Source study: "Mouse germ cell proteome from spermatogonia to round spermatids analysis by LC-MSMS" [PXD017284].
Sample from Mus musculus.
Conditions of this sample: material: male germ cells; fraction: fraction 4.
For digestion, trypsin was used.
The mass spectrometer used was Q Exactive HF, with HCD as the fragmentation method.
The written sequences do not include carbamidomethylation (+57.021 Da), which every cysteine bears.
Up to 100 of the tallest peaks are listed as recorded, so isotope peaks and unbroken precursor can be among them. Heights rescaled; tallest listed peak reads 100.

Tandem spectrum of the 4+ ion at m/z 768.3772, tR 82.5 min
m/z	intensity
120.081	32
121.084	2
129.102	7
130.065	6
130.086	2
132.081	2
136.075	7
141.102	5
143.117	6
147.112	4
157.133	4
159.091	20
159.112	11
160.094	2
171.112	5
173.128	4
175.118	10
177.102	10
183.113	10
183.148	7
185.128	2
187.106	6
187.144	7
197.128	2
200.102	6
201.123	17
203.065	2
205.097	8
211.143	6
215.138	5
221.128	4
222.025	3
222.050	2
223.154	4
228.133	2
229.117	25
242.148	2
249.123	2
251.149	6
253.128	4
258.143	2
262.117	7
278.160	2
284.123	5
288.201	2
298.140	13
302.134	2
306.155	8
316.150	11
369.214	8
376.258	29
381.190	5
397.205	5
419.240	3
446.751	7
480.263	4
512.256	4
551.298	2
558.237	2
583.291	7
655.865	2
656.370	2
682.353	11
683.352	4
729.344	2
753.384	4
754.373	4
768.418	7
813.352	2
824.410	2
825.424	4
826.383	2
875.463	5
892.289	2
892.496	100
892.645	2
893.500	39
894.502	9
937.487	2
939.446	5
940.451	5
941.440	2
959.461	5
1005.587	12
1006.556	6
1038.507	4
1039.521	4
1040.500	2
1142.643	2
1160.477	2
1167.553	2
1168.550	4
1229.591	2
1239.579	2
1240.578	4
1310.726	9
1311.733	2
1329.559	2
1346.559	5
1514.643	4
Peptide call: LDSVAQWMEHFETWPAHLPIVAHAER
ID confidence: good, 90%
Mods: none | Elemental formula: C141H204N38O38S | Calculated mass: 3069.4919 Da | Explained intensity: 63% | Protein: Multifunctional protein CAD (Cad, B2RQC6) | Position in protein: 1568-1593 | Observed mass: 3069.480 Da
Ions assigned: 120.081 imm F | 121.084 imm F isotope | 143.117 internal VA-CO | 159.091 imm W | 159.112 internal SV-CO | 160.094 imm W isotope | 171.112 internal VA | 175.118 y1 | 183.148 internal LP-CO | 187.106 internal SV | 200.102 internal AQ | 201.123 a2 | 203.065 internal DS | 211.143 internal LP | 223.154 internal HL-CO | 229.117 b2 | 251.149 internal HL | 258.143 internal SVA | 284.123 internal DSV-H2O | 298.140 b3-H2O | 302.134 internal DSV | 306.155 internal PAH | 316.150 b3 | 397.205 b4-H2O | 419.240 internal PAHL | 446.751 y8 2+ | 512.256 y4 | 583.291 y5 | 655.865 y12 2+ | 656.370 y12 2+ isotope | 682.353 y6 | 683.352 y6 isotope | 875.463 y8-NH3 | 892.496 y8 | 893.500 y8 isotope | 894.502 y8 2nd isotope | 937.487 y16 2+ | 1005.587 y9 | 1142.643 y10 | 1310.726 y12 | 1311.733 y12 isotope